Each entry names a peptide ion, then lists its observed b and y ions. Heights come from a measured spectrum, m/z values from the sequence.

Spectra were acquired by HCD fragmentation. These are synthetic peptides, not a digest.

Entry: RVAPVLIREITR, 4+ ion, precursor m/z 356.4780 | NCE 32
175.119:36.0 y1 | 256.177:14.9 b2 | 327.214:100.0 b3 | 389.251:5.3 y3 | 394.243:24.7 y6^2 | 424.267:3.9 b4 | 450.785:69.1 y7^2 | 500.319:25.9 y8^2 |
518.293:11.5 y4 | 523.335:7.0 b5 | 548.846:9.2 y9^2

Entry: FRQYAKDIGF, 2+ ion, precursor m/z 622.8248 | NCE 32
166.086:11.1 y1 | 223.108:17.9 y2 | 304.177:5.4 b2 | 333.672:0.6 b5^2 | 336.192:3.8 y3 | 397.719:3.6 b6^2 | 432.235:4.2 b3 | 451.219:0.6 y4 |
455.233:100.0 b7^2 | 511.775:28.3 b8^2 | 540.285:7.2 b9^2 | 549.291:12.5 y9^2 | 579.314:4.1 y5 | 595.299:10.5 b4 | 650.351:2.2 y6 | 666.336:33.1 b5 |
794.431:26.5 b6 | 813.414:0.9 y7 | 909.458:51.0 b7 | 941.473:0.8 y8 | 1022.542:4.1 b8 | 1079.563:1.5 b9 | 1097.574:1.4 y9

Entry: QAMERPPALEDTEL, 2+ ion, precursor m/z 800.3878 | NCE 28
132.102:0.8 y1 | 261.145:3.5 y2 | 362.192:4.7 y3 | 405.700:5.9 b7^2 | 441.219:10.7 b8^2 | 497.761:11.3 b9^2 | 562.282:8.9 b10^2 | 616.287:100.0 b5 |
619.795:2.1 b11^2 | 635.320:2.5 y11^2 | 670.319:14.1 b12^2 | 713.340:15.2 b6 | 734.840:5.0 b13^2 | 736.359:1.6 y13^2 | 881.430:43.8 b8 | 887.436:2.0 y8 |
984.488:30.3 y9 | 994.514:36.2 b9 | 1123.556:22.9 b10 | 1238.583:18.2 b11 | 1339.631:8.6 b12

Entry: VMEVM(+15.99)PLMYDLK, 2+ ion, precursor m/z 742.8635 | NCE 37
147.113:22.9 y1 | 231.116:73.3 b2 | 260.197:45.7 y2 | 360.159:80.8 b3 | 375.224:21.8 y3 | 440.236:2.2 y7^2 | 459.227:7.3 b4 | 513.754:3.8 y8^2 |
538.287:35.4 y4 | 669.328:33.7 y5 | 703.315:10.8 b6 | 782.412:11.3 y6 | 816.399:4.5 b7 | 879.464:100.0 y7 | 1026.500:13.7 y8 | 1125.568:4.7 y9 |
1254.611:2.0 y10

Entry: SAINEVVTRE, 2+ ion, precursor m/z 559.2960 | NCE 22
148.060:8.9 y1 | 159.076:22.8 b2 | 272.160:35.3 b3 | 304.162:16.4 y2 | 366.698:0.7 y6^2 | 386.203:15.4 b4 | 405.209:42.2 y3 | 423.719:9.2 y7^2 |
480.261:62.4 y8^2 | 485.769:35.4 b9^2 | 504.278:76.7 y4 | 515.246:24.9 b5 | 515.780:3.5 y9^2 | 603.346:65.9 y5 | 614.314:17.0 b6 | 713.383:8.9 b7 |
732.389:38.5 y6 | 814.430:3.4 b8 | 846.432:100.0 y7 | 959.516:16.9 y8 | 970.532:6.0 b9 | 1030.553:0.5 y9

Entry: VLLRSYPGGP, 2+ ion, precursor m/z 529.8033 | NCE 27
116.071:77.9 y1 | 173.092:80.9 y2 | 213.160:19.0 b2 | 230.114:5.6 y3 | 327.166:77.9 y4 | 366.724:2.5 b6^2 | 415.250:2.6 b7^2 | 443.761:2.8 b8^2 |
472.272:9.0 b9^2 | 480.269:1.8 y9^2 | 482.345:6.2 b4 | 490.230:5.2 y5 | 569.377:5.3 b5 | 732.440:100.0 b6 | 846.447:68.9 y8 | 886.515:73.7 b8 |
943.536:99.7 b9 | 959.531:13.8 y9